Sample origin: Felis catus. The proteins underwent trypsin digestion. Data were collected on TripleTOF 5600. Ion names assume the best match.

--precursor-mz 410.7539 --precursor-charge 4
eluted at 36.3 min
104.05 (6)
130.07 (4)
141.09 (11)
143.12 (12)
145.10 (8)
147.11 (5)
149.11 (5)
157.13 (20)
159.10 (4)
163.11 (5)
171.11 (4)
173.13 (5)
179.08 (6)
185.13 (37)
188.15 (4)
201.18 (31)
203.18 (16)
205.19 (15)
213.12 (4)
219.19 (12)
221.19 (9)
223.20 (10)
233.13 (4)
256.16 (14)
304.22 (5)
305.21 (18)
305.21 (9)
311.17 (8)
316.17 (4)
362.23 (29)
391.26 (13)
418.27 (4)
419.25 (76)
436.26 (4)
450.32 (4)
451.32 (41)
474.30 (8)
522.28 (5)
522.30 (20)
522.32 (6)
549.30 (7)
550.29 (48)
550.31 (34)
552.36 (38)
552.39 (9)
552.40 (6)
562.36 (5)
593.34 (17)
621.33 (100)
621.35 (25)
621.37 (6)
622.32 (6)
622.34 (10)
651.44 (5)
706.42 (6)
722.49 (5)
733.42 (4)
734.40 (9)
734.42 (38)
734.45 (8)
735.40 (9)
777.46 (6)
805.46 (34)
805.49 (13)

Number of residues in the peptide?
Peptide length = 11 residues.

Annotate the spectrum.
451.32  y1
552.36  y2
651.44  y3
362.23  b1
419.25  b2
550.29  b3
621.33  b4
734.42  b5
805.46  b6
391.26  a2
522.30  a3
706.42  a5
777.46  a6
157.13  internal AL-CO
185.13  internal AL
316.17  internal MAL
104.05  immonium M
305.21  tag ion

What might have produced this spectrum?
[iTRAQ8plex]-GGMALALAVTK[iTRAQ8plex] (firm)

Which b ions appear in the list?
b1, b2, b3, b4, b5 and b6.

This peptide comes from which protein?
TROVE domain-containing protein (RO60, A0ABI7Y3N1), residues 169 to 179.

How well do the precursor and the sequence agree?
Since the calculated m/z is 410.7561, the error works out to -5.3 ppm.

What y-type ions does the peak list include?
y1, y2 and y3.